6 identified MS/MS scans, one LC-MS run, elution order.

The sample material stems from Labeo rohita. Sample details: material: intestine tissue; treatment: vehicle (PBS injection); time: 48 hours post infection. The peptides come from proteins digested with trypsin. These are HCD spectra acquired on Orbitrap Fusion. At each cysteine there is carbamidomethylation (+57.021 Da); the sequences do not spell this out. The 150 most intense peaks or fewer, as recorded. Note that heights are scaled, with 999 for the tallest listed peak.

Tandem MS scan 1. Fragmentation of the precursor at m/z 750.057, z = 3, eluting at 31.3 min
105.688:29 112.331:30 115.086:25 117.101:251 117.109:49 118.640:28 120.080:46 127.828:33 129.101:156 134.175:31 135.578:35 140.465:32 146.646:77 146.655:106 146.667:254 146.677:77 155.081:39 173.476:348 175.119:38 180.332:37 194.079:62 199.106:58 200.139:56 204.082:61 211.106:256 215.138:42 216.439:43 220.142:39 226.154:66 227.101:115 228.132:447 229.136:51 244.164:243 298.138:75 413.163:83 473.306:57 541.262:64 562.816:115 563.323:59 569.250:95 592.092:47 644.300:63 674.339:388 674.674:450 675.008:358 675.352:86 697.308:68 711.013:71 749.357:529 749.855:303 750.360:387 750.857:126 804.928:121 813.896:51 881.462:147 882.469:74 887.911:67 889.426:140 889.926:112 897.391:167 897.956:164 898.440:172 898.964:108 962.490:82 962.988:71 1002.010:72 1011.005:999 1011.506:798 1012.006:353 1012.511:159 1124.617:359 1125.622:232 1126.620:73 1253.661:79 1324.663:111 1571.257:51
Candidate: VQPEADGVQAEPPKEAETKPK
Confidence: good, 90%
Monoisotopic mass: 2247.1383 Da | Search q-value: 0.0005 | Measured neutral mass: 2247.149 Da
Fragment matches: 1011.005 y19++; 1011.506 y19++ 13C; 674.674 y19+++ 13C; 228.132 b2; 674.339 y19+++; 1124.617 y10; 675.008 y19+++ 13C2; 1012.006 y19++ 13C2; 211.106 b2-NH3; 244.164 y2; 1125.622 y10 13C; 897.956 y17++; 1012.511 y19++ 13C3; 129.101 y1-H2O; 804.928 y15++; 227.101 internal PE; 562.816 y10++; 569.250 internal PEADGV; 413.163 internal PEAD; 962.490 y18++; 1253.661 y11; 298.138 internal PEA; 1126.620 y10 13C2; 1002.010 y19-H2O++; 962.988 y18++ 13C; 697.308 b7; 226.154 y2-H2O; 563.323 y10++ 13C; 199.106 internal PE-CO; 473.306 y4; 200.139 a2; 229.136 b2 13C

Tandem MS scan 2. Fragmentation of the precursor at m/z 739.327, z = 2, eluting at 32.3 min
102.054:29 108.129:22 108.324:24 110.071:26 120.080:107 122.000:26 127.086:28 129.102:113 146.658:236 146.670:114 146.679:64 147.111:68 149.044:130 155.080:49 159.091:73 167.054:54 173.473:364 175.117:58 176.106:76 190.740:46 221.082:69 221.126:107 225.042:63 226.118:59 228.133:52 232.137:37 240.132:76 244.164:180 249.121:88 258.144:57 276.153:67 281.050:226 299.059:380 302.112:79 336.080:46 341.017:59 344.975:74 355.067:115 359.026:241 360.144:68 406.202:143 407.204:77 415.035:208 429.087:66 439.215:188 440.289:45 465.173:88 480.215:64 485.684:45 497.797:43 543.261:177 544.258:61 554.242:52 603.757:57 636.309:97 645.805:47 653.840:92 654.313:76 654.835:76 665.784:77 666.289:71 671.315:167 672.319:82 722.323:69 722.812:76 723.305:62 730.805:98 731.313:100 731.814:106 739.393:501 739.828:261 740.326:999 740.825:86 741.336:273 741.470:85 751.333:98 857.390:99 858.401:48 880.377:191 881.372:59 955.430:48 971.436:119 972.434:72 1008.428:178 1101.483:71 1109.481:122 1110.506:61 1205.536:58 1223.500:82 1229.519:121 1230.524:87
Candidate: FTEENWQHSSGR
Confidence: firm, 99%
Monoisotopic mass: 1476.6382 Da | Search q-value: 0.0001 | Measured neutral mass: 1476.639 Da
Fragment matches: 543.261 y5; 671.315 y6; 406.202 y4; 1229.519 y10; 971.436 y8; 120.080 F immonium; 221.126 a2; 857.390 y7; 730.805 p-NH3++; 249.121 b2; 1230.524 y10 13C; 672.319 y6 13C; 665.784 y11++; 407.204 y4 13C; 159.091 W immonium; 972.434 y8 13C; 666.289 y11++ 13C; 175.117 y1; 858.401 y7 13C; 232.137 y2; 102.054 E immonium; 110.071 H immonium

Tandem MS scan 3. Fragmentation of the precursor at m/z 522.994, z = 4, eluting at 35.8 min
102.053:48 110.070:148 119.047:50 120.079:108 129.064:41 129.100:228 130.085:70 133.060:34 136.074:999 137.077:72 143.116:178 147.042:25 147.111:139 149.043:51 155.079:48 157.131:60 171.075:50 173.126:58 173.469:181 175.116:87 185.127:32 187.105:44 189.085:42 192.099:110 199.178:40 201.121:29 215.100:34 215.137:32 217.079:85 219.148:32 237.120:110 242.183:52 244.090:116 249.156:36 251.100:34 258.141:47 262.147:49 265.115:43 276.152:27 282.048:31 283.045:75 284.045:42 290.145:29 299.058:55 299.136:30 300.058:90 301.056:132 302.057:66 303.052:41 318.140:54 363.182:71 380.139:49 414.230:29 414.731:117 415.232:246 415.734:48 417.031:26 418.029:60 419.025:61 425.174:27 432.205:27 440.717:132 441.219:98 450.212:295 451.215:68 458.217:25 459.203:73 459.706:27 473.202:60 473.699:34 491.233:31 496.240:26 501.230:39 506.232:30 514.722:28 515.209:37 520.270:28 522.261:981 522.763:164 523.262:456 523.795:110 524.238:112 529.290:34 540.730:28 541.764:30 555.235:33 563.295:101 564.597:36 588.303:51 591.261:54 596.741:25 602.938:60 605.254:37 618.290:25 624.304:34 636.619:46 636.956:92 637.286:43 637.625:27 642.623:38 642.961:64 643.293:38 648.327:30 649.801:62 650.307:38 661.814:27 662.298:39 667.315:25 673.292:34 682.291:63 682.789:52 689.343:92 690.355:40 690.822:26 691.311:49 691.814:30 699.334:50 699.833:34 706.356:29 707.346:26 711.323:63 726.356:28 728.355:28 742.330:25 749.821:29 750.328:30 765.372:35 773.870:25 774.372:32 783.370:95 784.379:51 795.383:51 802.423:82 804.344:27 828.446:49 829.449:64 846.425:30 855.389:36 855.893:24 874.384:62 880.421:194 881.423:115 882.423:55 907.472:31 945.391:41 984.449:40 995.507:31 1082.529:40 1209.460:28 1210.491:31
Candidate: YTDYNKDAHTPGYLSSEK
Confidence: firm, 99%
Monoisotopic mass: 2087.9436 Da | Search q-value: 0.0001 | Measured neutral mass: 2087.947 Da
Fragment matches: 136.074 Y immonium; 450.212 y4; 129.100 y1-H2O; 880.421 y8; 110.070 H immonium; 147.111 y1; 440.717 y8++; 881.423 y8 13C; 237.120 a2; 563.295 y5; 441.219 y8++ 13C; 783.370 y7; 137.077 Y immonium 13C; 363.182 y3; 130.085 y1-NH3; 451.215 internal YLSS; 642.961 y17+++ 13C; 682.291 b12++; 882.423 y8 13C2; 318.140 internal PGY; 682.789 b12++ 13C; 784.379 y7 13C; 380.139 b3; 102.053 E immonium; 258.141 y2-H2O; 265.115 b2; 643.293 y17+++ 13C2; 642.623 y17+++; 605.254 b10++; 855.389 y15++; 765.372 y7-H2O; 774.372 y14++ 13C; 726.356 y6; 425.174 internal DAHT; 276.152 y2; 432.205 y4-H2O; 596.741 b10-NH3++; 773.870 y14++; 855.893 y15++ 13C

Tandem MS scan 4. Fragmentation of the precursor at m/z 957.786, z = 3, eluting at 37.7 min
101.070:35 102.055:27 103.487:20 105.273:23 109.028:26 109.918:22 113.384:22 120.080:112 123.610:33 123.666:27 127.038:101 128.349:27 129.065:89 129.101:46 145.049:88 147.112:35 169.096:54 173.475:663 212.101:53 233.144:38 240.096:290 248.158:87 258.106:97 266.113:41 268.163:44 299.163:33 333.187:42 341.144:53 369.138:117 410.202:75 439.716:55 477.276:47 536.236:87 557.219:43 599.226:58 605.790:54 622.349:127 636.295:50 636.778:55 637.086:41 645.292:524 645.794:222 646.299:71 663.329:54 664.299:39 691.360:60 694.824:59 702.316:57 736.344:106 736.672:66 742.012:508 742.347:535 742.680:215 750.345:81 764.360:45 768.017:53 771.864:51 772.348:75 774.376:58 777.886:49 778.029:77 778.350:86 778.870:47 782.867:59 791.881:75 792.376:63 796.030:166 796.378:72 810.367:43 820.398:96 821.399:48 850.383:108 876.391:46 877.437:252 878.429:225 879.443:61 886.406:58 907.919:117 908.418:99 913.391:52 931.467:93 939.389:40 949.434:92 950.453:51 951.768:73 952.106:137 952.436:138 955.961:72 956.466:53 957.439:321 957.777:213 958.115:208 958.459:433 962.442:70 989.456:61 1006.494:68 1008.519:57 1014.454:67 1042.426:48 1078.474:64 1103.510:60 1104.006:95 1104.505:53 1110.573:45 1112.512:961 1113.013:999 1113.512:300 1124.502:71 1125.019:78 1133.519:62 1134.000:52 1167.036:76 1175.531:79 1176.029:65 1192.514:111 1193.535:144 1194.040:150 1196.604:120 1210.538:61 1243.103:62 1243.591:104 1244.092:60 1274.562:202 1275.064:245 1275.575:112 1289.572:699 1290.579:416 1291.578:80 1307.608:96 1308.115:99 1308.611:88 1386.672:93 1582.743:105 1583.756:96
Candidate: EQESTEEKPKEPAVPNEEESNIETK
Confidence: firm, 99%
Monoisotopic mass: 2870.3305 Da | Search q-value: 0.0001 | Measured neutral mass: 2870.336 Da
Fragment matches: 1289.572 y11; 645.292 y11++; 1290.579 y11 13C; 240.096 b2-H2O; 645.794 y11++ 13C; 957.777 p+++; 958.115 p+++ 13C; 952.436 p-H2O+++ 13C2; 952.106 p-H2O+++ 13C; 622.349 internal PKEPAV; 369.138 b3-H2O; 1192.514 y10; 1582.743 b14; 1308.115 y23++ 13C; 258.106 b2; 820.398 y7; 1307.608 y23++; 1583.756 b14 13C; 949.434 y8; 1308.611 y23++ 13C2; 248.158 y2; 1291.578 y11 13C2; 791.881 b14++; 951.768 p-H2O+++; 955.961 y17++; 646.299 y11++ 13C2; 1078.474 y9; 792.376 b14++ 13C; 1243.103 y22++; 691.360 y6; 694.824 y12++; 782.867 b14-H2O++; 599.226 internal PNEEE; 636.778 y11-NH3++; 341.144 internal PNE; 956.466 y17++ 13C; 636.295 y11-H2O++; 821.399 y7 13C; 778.870 y14++; 129.101 y1-H2O; 268.163 internal PAV; 557.219 b5-H2O; 147.112 y1; 101.070 Q immonium; 102.055 a1

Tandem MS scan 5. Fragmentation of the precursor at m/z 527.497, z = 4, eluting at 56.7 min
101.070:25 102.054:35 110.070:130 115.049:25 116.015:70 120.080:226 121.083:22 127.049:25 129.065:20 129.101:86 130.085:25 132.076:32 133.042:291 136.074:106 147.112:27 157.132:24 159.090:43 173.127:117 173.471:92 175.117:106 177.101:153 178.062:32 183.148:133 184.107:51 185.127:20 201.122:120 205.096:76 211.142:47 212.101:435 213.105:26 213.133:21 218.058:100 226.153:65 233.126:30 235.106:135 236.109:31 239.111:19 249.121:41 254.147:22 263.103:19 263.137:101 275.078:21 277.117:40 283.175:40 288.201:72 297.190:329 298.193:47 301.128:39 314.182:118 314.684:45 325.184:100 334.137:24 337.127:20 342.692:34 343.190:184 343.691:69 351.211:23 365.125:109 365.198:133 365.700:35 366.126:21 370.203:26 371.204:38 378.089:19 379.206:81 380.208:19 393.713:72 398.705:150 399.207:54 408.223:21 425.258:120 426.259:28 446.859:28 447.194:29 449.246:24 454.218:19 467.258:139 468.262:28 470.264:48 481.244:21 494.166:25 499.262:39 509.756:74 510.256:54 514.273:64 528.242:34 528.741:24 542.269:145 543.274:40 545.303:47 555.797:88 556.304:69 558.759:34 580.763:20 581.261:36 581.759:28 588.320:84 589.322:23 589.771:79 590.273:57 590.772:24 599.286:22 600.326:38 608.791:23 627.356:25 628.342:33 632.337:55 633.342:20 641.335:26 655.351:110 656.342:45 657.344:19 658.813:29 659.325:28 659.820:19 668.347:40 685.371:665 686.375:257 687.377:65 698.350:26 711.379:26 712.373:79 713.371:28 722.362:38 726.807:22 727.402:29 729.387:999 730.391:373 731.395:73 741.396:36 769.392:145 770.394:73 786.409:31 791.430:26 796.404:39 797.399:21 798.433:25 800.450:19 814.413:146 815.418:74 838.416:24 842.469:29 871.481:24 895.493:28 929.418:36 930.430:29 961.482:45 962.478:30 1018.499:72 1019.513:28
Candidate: AGIHYIGGCCGFEPYHIR
Confidence: firm, 99%
Monoisotopic mass: 2105.9564 Da | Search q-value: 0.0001 | Measured neutral mass: 2105.959 Da
Fragment matches: 685.371 y5; 133.042 C(cam) immonium; 686.375 y5 13C; 120.080 F immonium; 343.190 y5++; 398.705 y6-H2O++; 814.413 y6; 769.392 b8; 542.269 b5; 110.070 H immonium; 425.258 y3; 655.351 b6; 365.125 internal CGF; 175.117 y1; 136.074 Y immonium; 588.320 y4; 379.206 b4; 712.373 b7; 589.771 y9++; 509.756 y8++; 815.418 y6 13C; 770.394 b8 13C; 288.201 y2; 1018.499 y8; 343.691 y5++ 13C; 687.377 y5 13C2; 514.273 a5; 590.273 y9++ 13C; 399.207 y6-H2O++ 13C; 510.256 y8++ 13C; 961.482 y7; 543.274 b5 13C; 668.347 y5-NH3; 796.404 y6-H2O; 581.261 y9-NH3++; 929.418 b9; 741.396 a8; 102.054 E immonium; 962.478 y7 13C; 447.194 y10+++ 13C; 713.371 b7 13C; 581.759 y9-NH3++ 13C; 426.259 y3 13C; 446.859 y10+++; 494.166 internal CGFE; 101.070 a2; 627.356 a6; 590.772 y9++ 13C2; 334.137 internal GFE; 589.322 y4 13C; 351.211 a4; 121.083 F immonium 13C; 726.807 y12++; 481.244 y7++; 275.078 internal GGC; 366.126 internal CGF 13C; 213.133 y3++; 580.763 y9-H2O++; 129.065 b2; 378.089 internal GCC; 380.208 b4 13C

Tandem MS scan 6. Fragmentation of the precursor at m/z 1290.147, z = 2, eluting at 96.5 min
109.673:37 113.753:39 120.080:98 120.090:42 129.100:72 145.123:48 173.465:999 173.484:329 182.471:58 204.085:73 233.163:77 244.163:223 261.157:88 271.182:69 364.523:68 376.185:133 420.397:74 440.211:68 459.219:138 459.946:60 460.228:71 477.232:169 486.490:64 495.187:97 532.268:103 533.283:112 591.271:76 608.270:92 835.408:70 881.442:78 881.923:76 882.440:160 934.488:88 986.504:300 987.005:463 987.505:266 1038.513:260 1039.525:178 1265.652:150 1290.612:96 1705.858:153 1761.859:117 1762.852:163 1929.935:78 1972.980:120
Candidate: FIDTMPIGPDQVQVGVAMFSTTPK
Confidence: good, 90%
Monoisotopic mass: 2578.2811 Da | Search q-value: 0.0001 | Measured neutral mass: 2578.279 Da
Fragment matches: 987.005 y19++ 13C; 986.504 y19++; 987.505 y19++ 13C2; 1038.513 y10; 244.163 y2; 1039.525 y10 13C; 477.232 b4; 1762.852 y17 13C; 882.440 y8; 1265.652 y12; 459.219 b4-H2O; 376.185 b3; 1761.859 y17; 533.283 y5; 120.080 F immonium; 608.270 b5; 261.157 b2; 881.442 y17++; 233.163 a2; 129.100 y1-H2O; 440.211 internal PDQV